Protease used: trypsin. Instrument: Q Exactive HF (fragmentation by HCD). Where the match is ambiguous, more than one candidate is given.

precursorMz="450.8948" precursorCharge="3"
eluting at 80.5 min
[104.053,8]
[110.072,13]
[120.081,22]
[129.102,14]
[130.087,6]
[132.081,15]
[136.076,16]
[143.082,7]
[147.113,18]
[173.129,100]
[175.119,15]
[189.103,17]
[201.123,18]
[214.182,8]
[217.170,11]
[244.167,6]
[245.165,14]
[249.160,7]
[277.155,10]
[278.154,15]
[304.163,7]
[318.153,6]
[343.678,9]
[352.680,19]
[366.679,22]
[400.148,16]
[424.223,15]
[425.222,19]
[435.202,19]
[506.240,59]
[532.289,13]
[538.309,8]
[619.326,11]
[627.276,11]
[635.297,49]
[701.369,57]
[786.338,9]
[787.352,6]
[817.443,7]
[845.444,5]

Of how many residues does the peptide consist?
Residue count: 11.

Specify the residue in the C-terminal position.
It is arginine (R).

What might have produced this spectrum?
{"FRLDCPLAMER": "very high"}

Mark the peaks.
175.119 [y1] | 304.163 [y2] | 435.202 [y3] | 506.240 [y4] | 619.326 [y5] | 532.289 [b4] | 635.297 [b5] | 318.153 [b5²⁺] | 366.679 [b6²⁺] | 845.444 [b7] | 817.443 [a7] | 104.053 [imm M] | 120.081 [imm F]

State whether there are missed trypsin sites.
Number missed: 1, directly after R2.